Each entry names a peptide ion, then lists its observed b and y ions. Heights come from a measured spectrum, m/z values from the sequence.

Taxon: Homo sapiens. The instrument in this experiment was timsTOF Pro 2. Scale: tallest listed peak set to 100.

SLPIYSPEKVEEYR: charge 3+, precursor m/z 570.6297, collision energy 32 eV
> [338.182,21] "y2"
> [412.219,38] "y6++"
> [467.225,22] "y3"
> [525.267,100] "y8++"
> [568.783,78] "y9++"
> [596.267,32] "y4"
> [650.314,55] "y10++"
> [695.336,22] "y5"
> [706.856,37] "y11++"
> [755.383,67] "y12++"
> [758.408,17] "b7"
> [823.431,18] "y6"
> [952.473,27] "y7"
> [1049.526,17] "y8"
> [1136.558,30] "y9"
> [1299.622,19] "y10"

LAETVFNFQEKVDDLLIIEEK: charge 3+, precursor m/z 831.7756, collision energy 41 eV
> [514.287,37] "b5"
> [518.282,53] "y4"
> [631.366,52] "y5"
> [744.450,40] "y6"
> [990.520,53] "y16++"
> [1087.588,39] "y9"
> [1090.578,41] "y18++"
> [1155.099,66] "y19++"
> [1186.656,26] "y10"
> [1190.618,100] "y20++"
> [1314.751,12] "y11"
> [1443.794,13] "y12"
> [1571.853,15] "y13"

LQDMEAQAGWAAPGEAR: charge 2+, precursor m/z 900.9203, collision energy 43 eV
> [357.177,30] "b3"
> [529.273,87] "y5"
> [600.310,74] "y6"
> [617.260,35] "b5"
> [671.347,62] "y7"
> [688.297,62] "b6"
> [816.356,91] "b7"
> [857.426,32] "y8"
> [887.393,100] "b8"
> [914.448,23] "y9"
> [944.414,46] "b9"
> [985.485,49] "y10"
> [1113.544,47] "y11"
> [1130.494,48] "b10"
> [1184.581,70] "y12"
> [1201.531,41] "b11"
> [1272.568,49] "b12"
> [1369.620,42] "b13"
> [1444.664,30] "y14"
> [1559.691,39] "y15"

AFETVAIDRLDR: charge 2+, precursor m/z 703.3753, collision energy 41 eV
> [219.113,53] "b2"
> [290.146,75] "y2"
> [403.230,57] "y3"
> [449.203,49] "b4"
> [559.331,55] "y4"
> [619.309,64] "b6"
> [674.358,100] "y5"
> [732.393,54] "b7"
> [787.442,38] "y6"
> [847.420,44] "b8"
> [858.479,31] "y7"
> [957.548,58] "y8"
> [1003.521,21] "b9"
> [1058.595,60] "y9"
> [1187.638,11] "y10"
> [1231.632,63] "b11"

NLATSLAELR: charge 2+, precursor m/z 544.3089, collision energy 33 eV
> [228.134,8] "b2"
> [288.203,11] "y2"
> [299.171,10] "b3"
> [400.219,10] "b4"
> [417.246,28] "y3"
> [488.283,20] "y4"
> [600.335,11] "b6"
> [601.367,18] "y5"
> [671.372,14] "b7"
> [688.399,38] "y6"
> [789.446,66] "y7"
> [860.484,100] "y8"
> [973.568,8] "y9"

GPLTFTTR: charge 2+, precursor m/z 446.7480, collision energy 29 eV
> [276.167,34] "y2"
> [369.213,36] "b4"
> [377.214,32] "y3"
> [524.283,61] "y4"
> [625.330,100] "y5"
> [738.414,58] "y6"

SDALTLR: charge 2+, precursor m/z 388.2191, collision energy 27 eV
> [288.203,54] "y2"
> [389.251,70] "y3"
> [502.335,59] "y4"
> [573.372,100] "y5"
> [688.399,29] "y6"